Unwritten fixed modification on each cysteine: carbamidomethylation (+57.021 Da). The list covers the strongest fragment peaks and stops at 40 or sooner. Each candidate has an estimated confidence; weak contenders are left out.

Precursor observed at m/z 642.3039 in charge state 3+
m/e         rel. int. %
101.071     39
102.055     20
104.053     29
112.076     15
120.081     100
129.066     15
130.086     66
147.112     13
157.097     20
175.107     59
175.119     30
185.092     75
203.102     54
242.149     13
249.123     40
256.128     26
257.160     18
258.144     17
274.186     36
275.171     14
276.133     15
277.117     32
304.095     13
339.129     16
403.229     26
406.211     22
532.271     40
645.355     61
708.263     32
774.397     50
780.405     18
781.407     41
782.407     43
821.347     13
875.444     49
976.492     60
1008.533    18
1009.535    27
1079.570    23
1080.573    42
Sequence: FEQDGMLQTTELEEVR (99%)
Molecular formula: C81H129N21O31S
Theoretical neutral mass: 1923.8884 Da
Mass error: +0.8 ppm
Bond coverage: 11 of 15
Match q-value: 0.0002
Peak annotations: Q immonium (101.071); E immonium (102.055); M immonium (104.053); F immonium (120.081); int. TT-CO (175.107); y1 (175.119); int. TT-H2O (185.092); int. TT (203.102); int. LQ (242.149); a2 (249.123); y2-NH3 (257.160); y2 (274.186); b2 (277.117); int. DGM (304.095); y3 (403.229); y4 (532.271); y5 (645.355); b6 (708.263); y6 (774.397); b7 (821.347); y7 (875.444); y8 (976.492)

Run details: The sample was prepared from Brugia malayi. Recorded for this sample: material: whole worms; time: adult male; treatment: PNGase F deglycosylation in 18O water; extract: total tryptic peptides (no enrichment). The peptides come from proteins digested with trypsin. These spectra were measured on Q Exactive.